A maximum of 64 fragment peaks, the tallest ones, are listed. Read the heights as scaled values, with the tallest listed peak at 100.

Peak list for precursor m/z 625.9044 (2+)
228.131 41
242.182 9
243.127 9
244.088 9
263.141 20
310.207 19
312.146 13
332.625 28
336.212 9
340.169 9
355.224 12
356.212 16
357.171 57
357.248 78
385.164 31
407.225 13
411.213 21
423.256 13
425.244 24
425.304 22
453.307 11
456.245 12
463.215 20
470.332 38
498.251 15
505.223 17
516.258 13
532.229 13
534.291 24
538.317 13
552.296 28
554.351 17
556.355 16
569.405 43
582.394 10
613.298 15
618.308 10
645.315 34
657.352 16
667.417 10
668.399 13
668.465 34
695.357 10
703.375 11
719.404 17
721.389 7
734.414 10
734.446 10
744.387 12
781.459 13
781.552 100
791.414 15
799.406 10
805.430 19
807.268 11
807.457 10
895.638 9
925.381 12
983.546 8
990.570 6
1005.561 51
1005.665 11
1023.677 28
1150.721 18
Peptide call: LNELLVVIPLK - near certain, 99%
Modified residues: none
Mass error: -5.4 ppm
Bonds covered: 7 of 10
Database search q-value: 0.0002
Protein match: Cilia- and flagella-associated protein 44 (Cfap44, E9Q5M6)
Location: 1601-1611
Observed mass: 1249.794 Da
Residues the ladder does not order: L1-N2, P9-K11
Fragment ions: 228.131 [b(2)], 357.171 [b(3)], 357.248 [y(3)], 453.307 [y(4)-NH3], 470.332 [y(4)], 569.405 [y(5)], 668.465 [y(6)], 781.552 [y(7)], 1005.665 [y(9)-H2O], 1023.677 [y(9)]

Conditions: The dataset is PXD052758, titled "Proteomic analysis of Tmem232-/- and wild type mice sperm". This one is from Mus musculus. Experimental condition: material: sperm from caudal epididymis; time: 8 weeks old; multiplexed genotypes: Tmem232 knockout and wild type. The proteins underwent trypsin digestion. Spectra from timsTOF Pro. Where isotope peaks gave a fragment's charge, it was converted to its singly charged m/z.